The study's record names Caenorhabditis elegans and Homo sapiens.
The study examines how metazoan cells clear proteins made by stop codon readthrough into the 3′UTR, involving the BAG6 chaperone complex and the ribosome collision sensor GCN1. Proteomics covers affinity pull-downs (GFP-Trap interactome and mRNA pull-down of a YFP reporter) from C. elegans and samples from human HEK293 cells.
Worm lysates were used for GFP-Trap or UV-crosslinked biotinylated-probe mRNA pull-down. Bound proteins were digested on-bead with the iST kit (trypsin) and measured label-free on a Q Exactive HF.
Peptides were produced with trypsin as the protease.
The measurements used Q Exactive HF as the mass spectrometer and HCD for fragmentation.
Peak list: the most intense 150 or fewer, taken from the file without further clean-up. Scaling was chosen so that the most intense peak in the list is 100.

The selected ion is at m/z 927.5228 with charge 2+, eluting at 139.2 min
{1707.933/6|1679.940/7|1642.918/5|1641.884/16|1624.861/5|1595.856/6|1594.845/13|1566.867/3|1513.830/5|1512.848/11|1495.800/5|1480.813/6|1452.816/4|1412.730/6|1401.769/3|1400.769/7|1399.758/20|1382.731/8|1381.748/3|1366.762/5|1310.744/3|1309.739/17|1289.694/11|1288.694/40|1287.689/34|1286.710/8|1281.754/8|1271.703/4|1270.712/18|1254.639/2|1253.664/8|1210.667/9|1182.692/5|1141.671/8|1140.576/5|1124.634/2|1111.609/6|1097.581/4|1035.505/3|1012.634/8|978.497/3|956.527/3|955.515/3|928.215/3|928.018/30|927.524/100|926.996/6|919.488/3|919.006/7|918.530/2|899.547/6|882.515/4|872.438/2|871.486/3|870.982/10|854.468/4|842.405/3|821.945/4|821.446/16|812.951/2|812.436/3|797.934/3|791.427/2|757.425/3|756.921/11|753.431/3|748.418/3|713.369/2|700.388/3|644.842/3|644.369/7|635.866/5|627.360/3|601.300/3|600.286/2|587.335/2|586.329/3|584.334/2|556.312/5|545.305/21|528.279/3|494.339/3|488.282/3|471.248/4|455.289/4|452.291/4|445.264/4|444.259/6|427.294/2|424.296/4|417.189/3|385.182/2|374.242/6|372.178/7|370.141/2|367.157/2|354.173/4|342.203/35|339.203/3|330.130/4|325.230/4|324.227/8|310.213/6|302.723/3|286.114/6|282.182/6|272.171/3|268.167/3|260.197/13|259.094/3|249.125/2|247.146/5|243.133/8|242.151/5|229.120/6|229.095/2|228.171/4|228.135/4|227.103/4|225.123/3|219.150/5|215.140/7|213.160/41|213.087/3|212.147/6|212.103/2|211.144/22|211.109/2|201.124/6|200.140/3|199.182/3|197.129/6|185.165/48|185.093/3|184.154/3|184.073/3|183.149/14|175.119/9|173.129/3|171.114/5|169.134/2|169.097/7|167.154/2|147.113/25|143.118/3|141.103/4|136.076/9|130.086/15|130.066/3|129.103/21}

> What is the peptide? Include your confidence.
IVELEEELRVVGNNLK (very high)

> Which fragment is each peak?
y1-H2O (129.103), y1-NH3 (130.086), y1 (147.113), a2 (185.165), internal NL-CO (200.140), internal VE-CO (201.124), internal VE-H2O (211.109), b2 (213.160), internal EL-CO (215.140), internal EL-H2O (225.123), internal NL (228.135), internal NN (229.095), internal VE (229.120), internal EL (243.133), internal EE (259.094), y2 (260.197), internal GNN (286.114), b3 (342.203), internal ELE (372.178), y3 (374.242), internal VGNN (385.182), a4 (427.294), b4 (455.289), internal VELE (471.248), y4 (488.282), y5-NH3 (528.279), y5 (545.305), b9++ (556.312), b5 (584.334), y11++ (635.866), y6 (644.369), y12++ (700.388), b6 (713.369), y13-NH3++ (748.418), y13++ (756.921), y13++ isotope (757.425), b14++ (797.934), y14-H2O++ (812.436), y14++ (821.446), y14++ isotope (821.945), b7 (842.405), b15++ (854.468), y15++ (870.982), y15++ isotope (871.486), y8-NH3 (882.515), y8 (899.547), p-H2O++ (918.530), p-NH3++ (919.006), p++ (927.524), p++ isotope (928.018), y9 (1012.634), b9 (1111.609), y10-NH3 (1124.634), y10 (1141.671), b10 (1210.667), y11 (1270.712), b11 (1309.739), b11 isotope (1310.744), b12 (1366.762), y12-H2O (1381.748), y12-NH3 (1382.731), y12 (1399.758), y12 isotope (1400.769), y12 2nd isotope (1401.769), a13 (1452.816), b13 (1480.813), y13-NH3 (1495.800), y13 (1512.848), b14 (1594.845), b14 isotope (1595.856), y14-NH3 (1624.861), y14 (1641.884), a15 (1679.940), b15 (1707.933)

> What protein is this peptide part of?
Tropomyosin isoforms c/e (lev-11, Q27249, Caenorhabditis elegans), residues 162 to 177.